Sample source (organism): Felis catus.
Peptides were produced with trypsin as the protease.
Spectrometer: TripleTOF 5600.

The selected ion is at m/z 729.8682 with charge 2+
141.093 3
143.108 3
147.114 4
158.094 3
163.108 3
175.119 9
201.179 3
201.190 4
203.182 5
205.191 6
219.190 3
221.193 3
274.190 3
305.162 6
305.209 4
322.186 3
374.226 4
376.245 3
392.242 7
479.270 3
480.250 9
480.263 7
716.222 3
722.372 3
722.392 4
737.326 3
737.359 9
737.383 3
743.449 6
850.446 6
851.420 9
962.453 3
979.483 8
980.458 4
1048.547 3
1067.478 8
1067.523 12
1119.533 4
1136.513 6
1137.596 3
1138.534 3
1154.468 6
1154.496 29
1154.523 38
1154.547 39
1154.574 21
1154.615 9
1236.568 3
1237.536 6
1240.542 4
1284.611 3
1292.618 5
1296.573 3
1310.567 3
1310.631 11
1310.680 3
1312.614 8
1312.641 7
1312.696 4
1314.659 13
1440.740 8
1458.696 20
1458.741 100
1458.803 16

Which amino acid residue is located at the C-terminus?
R = arginine.

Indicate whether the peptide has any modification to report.
Yes, the peptide is modified: an iTRAQ 8-plex tag on the N-terminus.

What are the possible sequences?
[iTRAQ8plex]-SSEEIESAFR
Conf.: 99%
Other contenders: none

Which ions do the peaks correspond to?
158.094 is y1-NH3, 175.119 is y1, 305.162 is y2-NH3, 305.209 is intact tag, 322.186 is y2, 392.242 is b1, 479.270 is b2, 480.263 is y4, 722.392 is y6, 737.359 is b4, 850.446 is b5, 851.420 is y7, 962.453 is y8-H2O, 979.483 is b6, 980.458 is y8, 1119.533 is b8-H2O, 1284.611 is b9

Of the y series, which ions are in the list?
y1, y2, y4, y6, y7 and y8.

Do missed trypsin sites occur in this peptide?
No missed cleavages.

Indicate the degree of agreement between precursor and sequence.
Against the calculated m/z of 729.8725, the error is -5.9 ppm.

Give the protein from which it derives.
Spectrin alpha, non-erythrocytic 1 (SPTAN1, A0ABI8AFI9), residues 2431 to 2440.